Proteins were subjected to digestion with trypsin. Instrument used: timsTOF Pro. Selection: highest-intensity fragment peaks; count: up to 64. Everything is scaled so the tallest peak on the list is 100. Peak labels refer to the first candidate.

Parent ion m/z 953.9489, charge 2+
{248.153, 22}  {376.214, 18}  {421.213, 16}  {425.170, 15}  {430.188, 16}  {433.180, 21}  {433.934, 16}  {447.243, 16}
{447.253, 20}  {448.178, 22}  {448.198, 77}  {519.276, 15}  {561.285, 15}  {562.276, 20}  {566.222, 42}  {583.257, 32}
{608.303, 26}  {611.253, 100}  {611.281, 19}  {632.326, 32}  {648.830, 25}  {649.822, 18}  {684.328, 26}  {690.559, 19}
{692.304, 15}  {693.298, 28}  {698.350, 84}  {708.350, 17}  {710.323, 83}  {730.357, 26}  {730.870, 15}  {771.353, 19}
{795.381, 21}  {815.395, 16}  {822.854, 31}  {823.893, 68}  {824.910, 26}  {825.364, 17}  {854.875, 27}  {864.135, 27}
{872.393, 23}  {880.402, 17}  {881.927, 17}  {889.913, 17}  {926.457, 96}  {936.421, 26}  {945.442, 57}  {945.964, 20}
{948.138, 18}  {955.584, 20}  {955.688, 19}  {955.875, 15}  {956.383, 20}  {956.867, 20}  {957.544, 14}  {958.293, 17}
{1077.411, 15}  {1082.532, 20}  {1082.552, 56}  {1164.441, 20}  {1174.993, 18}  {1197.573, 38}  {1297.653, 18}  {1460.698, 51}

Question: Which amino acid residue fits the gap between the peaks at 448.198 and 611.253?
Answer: Observed 163.055, residue mass 163.063, matched to tyrosine (Y).

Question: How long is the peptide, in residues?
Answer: It has 16 residues.

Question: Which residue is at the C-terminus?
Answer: The residue is lysine (K).

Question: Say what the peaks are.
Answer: 376.214 (y(3)) | 447.253 (y(4)) | 561.285 (y(5)) | 698.350 (y(6)) | 926.457 (y(8)) | 1082.552 (y(10)) | 1197.573 (y(11)) | 648.830 (y(12)++) | 730.357 (y(13)++) | 880.402 (y(15)++) | 448.198 (b(3)) | 611.253 (b(4)) | 710.323 (b(5)) | 825.364 (b(6)) | 430.188 (b(3)-H2O) | 692.304 (b(5)-H2O) | 693.298 (b(5)-NH3) | 872.393 (b(15)-NH3++) | 583.257 (a(4)) | 945.442 (precursor-NH3++)

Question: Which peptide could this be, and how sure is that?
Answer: FNWYVDGVEVHNAQTK
Posterior probability: 99%

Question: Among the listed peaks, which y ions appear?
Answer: y3, y4, y5, y6, y8, y10, y11, y12, y13 and y15.

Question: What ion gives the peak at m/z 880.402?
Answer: For m/z 880.402, the assignment is y(15)++: the last 15 residues (NWYVDGVEVHNAQTK), charge 2+.

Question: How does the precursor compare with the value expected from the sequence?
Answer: Against the calculated m/z of 953.9578, the error is -9.3 ppm.